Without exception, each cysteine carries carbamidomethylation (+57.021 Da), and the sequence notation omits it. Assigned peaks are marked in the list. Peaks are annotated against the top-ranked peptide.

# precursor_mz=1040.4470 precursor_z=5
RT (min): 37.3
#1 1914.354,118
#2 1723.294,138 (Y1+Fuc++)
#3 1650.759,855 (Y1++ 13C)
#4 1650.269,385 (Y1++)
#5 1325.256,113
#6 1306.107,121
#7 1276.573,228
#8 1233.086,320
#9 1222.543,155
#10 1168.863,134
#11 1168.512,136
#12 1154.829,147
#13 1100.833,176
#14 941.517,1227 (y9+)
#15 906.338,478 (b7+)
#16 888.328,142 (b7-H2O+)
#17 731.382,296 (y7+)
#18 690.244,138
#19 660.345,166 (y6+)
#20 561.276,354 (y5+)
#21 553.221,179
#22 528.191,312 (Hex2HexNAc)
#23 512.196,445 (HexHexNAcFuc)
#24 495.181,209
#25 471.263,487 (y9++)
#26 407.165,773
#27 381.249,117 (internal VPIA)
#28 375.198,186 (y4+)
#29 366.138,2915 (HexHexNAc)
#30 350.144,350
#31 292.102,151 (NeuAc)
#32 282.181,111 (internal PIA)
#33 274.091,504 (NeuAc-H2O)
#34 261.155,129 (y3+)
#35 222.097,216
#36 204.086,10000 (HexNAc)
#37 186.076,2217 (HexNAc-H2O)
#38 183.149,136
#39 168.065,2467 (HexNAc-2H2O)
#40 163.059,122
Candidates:
- M[Oxidation]HYDQSQPPYYN[Glycan:HexNAc5Hex4Fuc1NeuAc1]VTAMNVPIAVWNGGK with an M+1 precursor | 90%
Modifications: oxidation on M1 and an N-glycan of composition HexNAc5Hex4Fuc1NeuAc1 on N12 | Elemental formula: C220H334N42O98S2 | Monoisotopic mass: 5196.1884 Da | Explained intensity: 86% | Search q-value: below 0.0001 | Observed mass: 5197.199 Da (M+1 peak)

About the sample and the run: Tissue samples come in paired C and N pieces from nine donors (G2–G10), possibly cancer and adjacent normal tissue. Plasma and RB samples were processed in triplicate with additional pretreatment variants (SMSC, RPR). Digest: trypsin. MS/MS fragmentation: HCD.